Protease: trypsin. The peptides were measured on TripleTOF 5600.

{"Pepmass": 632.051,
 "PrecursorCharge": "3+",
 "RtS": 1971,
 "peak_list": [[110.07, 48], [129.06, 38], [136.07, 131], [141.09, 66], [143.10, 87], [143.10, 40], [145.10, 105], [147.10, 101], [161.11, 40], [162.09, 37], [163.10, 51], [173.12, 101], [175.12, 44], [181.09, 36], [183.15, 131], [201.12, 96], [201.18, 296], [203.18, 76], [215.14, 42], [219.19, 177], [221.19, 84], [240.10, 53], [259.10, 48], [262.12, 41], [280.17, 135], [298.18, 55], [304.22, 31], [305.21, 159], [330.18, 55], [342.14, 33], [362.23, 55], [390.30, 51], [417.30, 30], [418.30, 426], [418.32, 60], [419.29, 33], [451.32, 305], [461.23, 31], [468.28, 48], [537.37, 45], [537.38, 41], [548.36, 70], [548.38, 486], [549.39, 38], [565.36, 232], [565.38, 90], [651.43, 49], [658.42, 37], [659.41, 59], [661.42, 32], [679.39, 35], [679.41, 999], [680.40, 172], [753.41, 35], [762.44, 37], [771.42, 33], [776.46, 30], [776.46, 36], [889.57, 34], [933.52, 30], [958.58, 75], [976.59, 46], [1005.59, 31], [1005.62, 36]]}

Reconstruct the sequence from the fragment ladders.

Precursor m/z 632.051 at 3+ works out to 1893.131 Da neutral mass.

y ions read from the C-terminal end; the starting point is water plus a proton (19.018):
y1 451.32: +432.30 = K(+304.21)
y2 548.38: +97.06 = P
y? 1005.59: +457.21 = residues left unassigned
From the final y ion to the whole peptide (MH+): 888.55 = residues left unassigned

The b-ion series, read from the N-terminus, with a start of 1.007 (one proton):
b1 418.30: +417.29 = L/I with the terminal +304.21
b2 565.36: +147.06 = F
b3 679.41: +114.05 = N
b4 776.46: +97.05 = P
b6 976.59: +200.13 = a gap that could be L/I + S, or T + V

Given the precursor mass, the b ion at 776.46 and the y ion at 1005.59 break bonds that are 113.10 apart: L/I
Given the precursor mass, the b ion at 976.59 and the y ion at 1005.59 break bonds that are 87.03 apart: S
Given the precursor mass, the b ion at 976.59 and the y ion at 548.38 break bonds that are 370.18 apart: residues left unassigned

What the steps support is [iTRAQ8plex]-LFNPLS(370.18 Da)PK[iTRAQ8plex]; they leave the rest open. I and L are not distinguished.

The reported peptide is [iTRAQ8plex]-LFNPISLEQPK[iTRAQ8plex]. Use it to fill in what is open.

370.18: LEQ, 370.185 by calculation
The peptide's calculated mass is 1893.119 Da.

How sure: almost certain, 99%
Fragment matches: int. IS = 201.12, int. FN = 262.12, int. PIS-H2O = 280.17, int. PIS = 298.18, a1 = 390.30, b1 = 418.30, y1 = 451.32, a2 = 537.37, y2 = 548.38, b2 = 565.36, y3-H2O = 658.42, y3-NH3 = 659.41, b3 = 679.41, b4 = 776.46, b6-H2O = 958.58, b6 = 976.59, y6 = 1005.59